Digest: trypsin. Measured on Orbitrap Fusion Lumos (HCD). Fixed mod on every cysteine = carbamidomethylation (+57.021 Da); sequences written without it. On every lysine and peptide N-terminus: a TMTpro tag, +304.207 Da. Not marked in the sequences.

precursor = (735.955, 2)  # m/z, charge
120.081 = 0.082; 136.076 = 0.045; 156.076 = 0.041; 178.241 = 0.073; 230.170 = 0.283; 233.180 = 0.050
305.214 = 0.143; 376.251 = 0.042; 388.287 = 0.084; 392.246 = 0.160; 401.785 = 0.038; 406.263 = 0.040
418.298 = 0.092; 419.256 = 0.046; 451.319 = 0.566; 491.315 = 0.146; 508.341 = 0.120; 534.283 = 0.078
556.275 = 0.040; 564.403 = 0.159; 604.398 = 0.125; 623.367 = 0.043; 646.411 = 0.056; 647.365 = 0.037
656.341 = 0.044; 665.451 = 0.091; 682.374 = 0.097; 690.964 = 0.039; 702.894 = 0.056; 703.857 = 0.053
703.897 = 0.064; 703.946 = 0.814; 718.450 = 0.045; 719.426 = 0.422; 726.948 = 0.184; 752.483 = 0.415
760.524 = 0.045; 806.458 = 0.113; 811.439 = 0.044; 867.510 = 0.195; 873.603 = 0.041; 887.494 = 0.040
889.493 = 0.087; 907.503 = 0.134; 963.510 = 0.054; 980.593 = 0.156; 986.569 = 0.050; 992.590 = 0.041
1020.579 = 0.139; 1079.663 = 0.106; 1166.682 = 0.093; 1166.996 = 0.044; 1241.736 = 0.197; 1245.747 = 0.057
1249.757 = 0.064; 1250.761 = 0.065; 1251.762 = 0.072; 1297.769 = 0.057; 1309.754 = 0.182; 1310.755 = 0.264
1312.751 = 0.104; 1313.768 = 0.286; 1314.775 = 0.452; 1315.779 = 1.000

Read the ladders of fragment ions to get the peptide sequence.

The precursor at m/z 735.955, charge 2+, has a neutral mass of 1469.895 Da.

Here is the y series, read from the C-terminus and starting from water plus a proton (19.018):
y1 451.319: +432.301 = K(+304.21)
y2 564.403: +113.084 = L/I
y3 665.451: +101.048 = T
y4 752.483: +87.032 = S
y5 867.510: +115.027 = D
y6 980.593: +113.083 = L/I
y7 1079.663: +99.070 = V
Step from the last y ion to MH+: 391.24 = S with the terminal +304.21

b series, N-terminal residue first, counted from a proton (1.007):
b1 392.246: +391.239 = S with the terminal +304.21
b2 491.315: +99.069 = V
b3 604.398: +113.083 = L/I
b4 719.426: +115.028 = D
b5 806.458: +87.032 = S
b6 907.503: +101.045 = T
Subtracting water and the last b ion from MH+: 545.39 = a gap that fits K(+304.21) + L/I (order open)

Assigned peptide SVLDSTLK, theoretical mass 1469.895 Da. Note that the steps do not separate L from I.

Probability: 0.99
Annotation:
cleaved tag: 305.214
b1: 392.246
y1: 451.319
b2: 491.315
y2: 564.403
b3: 604.398
y3: 665.451
b4: 719.426
parent-H2O 2+: 726.948
y4: 752.483
b5: 806.458
y5: 867.510
b6-H2O: 889.493
b6: 907.503
y6: 980.593
y7: 1079.663